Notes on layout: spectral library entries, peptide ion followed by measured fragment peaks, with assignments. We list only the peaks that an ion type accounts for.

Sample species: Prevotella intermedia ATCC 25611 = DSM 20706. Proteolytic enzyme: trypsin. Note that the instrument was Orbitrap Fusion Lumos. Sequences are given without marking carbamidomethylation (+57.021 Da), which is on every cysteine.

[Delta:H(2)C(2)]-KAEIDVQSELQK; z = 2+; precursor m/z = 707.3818
(101.071 20%) = immonium Q, (102.055 13%) = immonium E, (127.123 20%) = a(1), (129.102 100%) = y(1)-H2O, (130.086 22%) = y(1)-NH3
(147.113 44%) = y(1), (155.118 46%) = b(1), (226.155 13%) = b(2), (257.161 24%) = y(2)-H2O, (258.145 32%) = y(2)-NH3
(275.171 22%) = y(2), (355.198 19%) = b(3), (388.256 21%) = y(3), (583.310 23%) = b(5), (604.332 17%) = y(5)
(682.380 16%) = b(6), (698.377 18%) = precursor-H2O^2, (698.871 62%) = precursor-NH3^2, (810.438 14%) = b(7), (946.487 28%) = y(8)
(1026.516 25%) = b(9), (1059.569 19%) = y(9), (1139.600 16%) = b(10), (1188.615 37%) = y(10), (1259.655 17%) = y(11)
Conf.: 90%

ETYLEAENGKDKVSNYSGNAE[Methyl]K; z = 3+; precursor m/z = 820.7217
(129.102 45%) = y(1)-H2O, (130.086 8%) = y(1)-NH3, (136.076 100%) = immonium Y, (147.113 14%) = y(1), (203.103 19%) = a(2)
(213.087 47%) = b(2)-H2O, (231.098 27%) = b(2), (237.123 12%) = int. TY-CO, (243.134 16%) = int. LE, (249.160 25%) = int. YL-CO
(265.118 10%) = int. TY, (272.160 8%) = y(2)-H2O, (277.155 12%) = int. YL, (290.171 11%) = y(2), (330.144 12%) = int. SGNA
(361.208 11%) = y(3), (376.151 54%) = b(3)-H2O, (394.162 25%) = b(3), (406.198 10%) = int. YLE, (489.235 14%) = b(4)-H2O
(532.272 13%) = y(5), (619.305 23%) = y(6), (755.880 8%) = y(14)^2, (782.370 17%) = y(7), (804.382 13%) = y(15)-NH3^2
(812.893 23%) = y(15)^2, (813.391 26%) = y(15)^2 isotope, (868.912 9%) = y(16)-NH3^2, (877.422 16%) = y(16)^2, (896.411 18%) = y(8)
(904.429 15%) = y(17)-NH3^2, (912.942 54%) = y(17)^2, (968.455 15%) = y(18)-H2O^2, (968.956 26%) = y(18)-NH3^2, (977.462 54%) = y(18)^2
(983.443 58%) = y(9), (984.454 84%) = b(18)-H2O^2, (1025.495 8%) = y(19)-NH3^2, (1034.005 22%) = y(19)^2, (1034.505 32%) = y(19)^2 isotope
(1082.511 22%) = y(10), (1115.534 17%) = y(20)^2, (1210.606 11%) = y(11), (1325.639 14%) = y(12)
Conf.: 90%